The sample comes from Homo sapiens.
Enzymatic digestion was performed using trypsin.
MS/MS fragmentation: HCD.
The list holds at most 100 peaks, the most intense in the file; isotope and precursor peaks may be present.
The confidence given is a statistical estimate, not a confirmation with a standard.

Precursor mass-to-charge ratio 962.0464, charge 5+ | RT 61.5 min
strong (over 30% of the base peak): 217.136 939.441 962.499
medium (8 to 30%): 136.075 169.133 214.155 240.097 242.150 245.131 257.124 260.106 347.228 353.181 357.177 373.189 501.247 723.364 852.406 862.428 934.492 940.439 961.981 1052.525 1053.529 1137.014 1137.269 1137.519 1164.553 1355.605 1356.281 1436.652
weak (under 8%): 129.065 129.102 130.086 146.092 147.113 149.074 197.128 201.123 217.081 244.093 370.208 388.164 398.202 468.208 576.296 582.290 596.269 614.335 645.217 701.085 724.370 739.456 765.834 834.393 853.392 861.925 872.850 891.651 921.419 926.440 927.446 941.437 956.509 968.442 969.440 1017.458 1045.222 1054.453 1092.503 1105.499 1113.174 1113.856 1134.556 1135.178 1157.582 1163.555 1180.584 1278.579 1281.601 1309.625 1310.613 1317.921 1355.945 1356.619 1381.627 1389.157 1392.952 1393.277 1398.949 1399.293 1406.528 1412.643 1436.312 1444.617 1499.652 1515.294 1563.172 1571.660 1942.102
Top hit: LMQQLQDLEEC[+57.0215]REELDTDEYEETKKETLEQLSEFNDSLK
Match confidence: 0.90
Also possible: none
Mods: carbamidomethylation on C11; Chemical formula: C202H321N51O80S2; Mass error: -2.1 ppm; Share of listed intensity explained: 40%; Source protein: Protein LZIC (LZIC, Q8WZA0)
Labelled peaks: [(129.102, "y1-H2O"), (130.086, "y1-NH3"), (136.075, "imm. Y"), (147.113, "y1"), (217.136, "a2"), (245.131, "b2"), (347.228, "y3"), (353.181, "y6-H2O^2"), (357.177, "internal LQD"), (370.208, "internal QQL"), (373.189, "b3"), (388.164, "internal MQQ"), (501.247, "b4"), (576.296, "y5"), (614.335, "b5"), (723.364, "y6"), (724.370, "y6 iso1"), (834.393, "y7-H2O"), (852.406, "y7"), (921.419, "y8-H2O"), (939.441, "y8"), (940.439, "y8 iso1"), (941.437, "y8 iso2"), (1052.525, "y9"), (1053.529, "y9 iso1"), (1134.556, "y19^2"), (1163.555, "y10-NH3"), (1180.584, "y10"), (1309.625, "y11"), (1355.605, "y33^3"), (1355.945, "y33^3 iso1"), (1356.281, "y33^3 iso2"), (1356.619, "y33^3 iso3")]